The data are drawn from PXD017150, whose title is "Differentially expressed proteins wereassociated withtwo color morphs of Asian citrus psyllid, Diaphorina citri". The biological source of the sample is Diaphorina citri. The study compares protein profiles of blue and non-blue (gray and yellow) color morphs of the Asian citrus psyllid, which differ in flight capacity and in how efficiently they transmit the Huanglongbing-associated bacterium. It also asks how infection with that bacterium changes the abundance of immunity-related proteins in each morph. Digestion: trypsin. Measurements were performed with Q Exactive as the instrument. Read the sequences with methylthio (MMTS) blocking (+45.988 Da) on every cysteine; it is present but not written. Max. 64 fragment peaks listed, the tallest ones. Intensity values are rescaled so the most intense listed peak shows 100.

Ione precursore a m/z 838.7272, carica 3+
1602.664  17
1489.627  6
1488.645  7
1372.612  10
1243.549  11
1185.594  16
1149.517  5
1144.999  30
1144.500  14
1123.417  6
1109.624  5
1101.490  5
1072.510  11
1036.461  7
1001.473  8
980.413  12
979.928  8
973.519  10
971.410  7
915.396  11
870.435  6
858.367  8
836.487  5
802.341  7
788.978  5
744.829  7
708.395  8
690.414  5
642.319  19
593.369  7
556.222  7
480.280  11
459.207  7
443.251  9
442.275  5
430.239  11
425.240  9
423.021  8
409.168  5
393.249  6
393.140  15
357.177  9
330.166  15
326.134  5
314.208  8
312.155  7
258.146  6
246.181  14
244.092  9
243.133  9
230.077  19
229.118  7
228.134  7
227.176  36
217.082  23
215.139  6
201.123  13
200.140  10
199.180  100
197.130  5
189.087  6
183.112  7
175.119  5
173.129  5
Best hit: IISELENIDDECEEKDISFVK
Confidence: 99%
Competing matches: nothing close
Explained intensity: 67%
Taxon: Diaphorina citri
Observed mass: 2513.160 Da
Matched peaks: 246.181 y2+ | 393.249 y3+ | 197.130 y3++ | 480.280 y4+ | 593.369 y5+ | 708.395 y6+ | 836.487 y7+ | 1372.612 y11+ | 1602.664 y13+ | 858.367 y14++ | 915.396 y15++ | 979.928 y16++ | 1036.461 y17++ | 1144.500 y19++ | 227.176 b2+ | 314.208 b3+ | 443.251 b4+ | 971.410 y16-NH3++ | 425.240 b4-H2O+ | 199.180 a2+ | 173.129 internal IS-CO | 183.112 internal IS-H2O | 189.087 internal SE-CO | 200.140 internal NI-CO | 201.123 internal IS | 215.139 internal EL-CO | 217.082 internal SE | 228.134 internal NI | 229.118 internal ID | 243.133 internal EL | 244.092 internal EN | 258.146 internal EK | 312.155 internal ISE-H2O | 330.166 internal ISE | 357.177 internal LEN | 459.207 internal SELE | 1144.999 y19++ isotope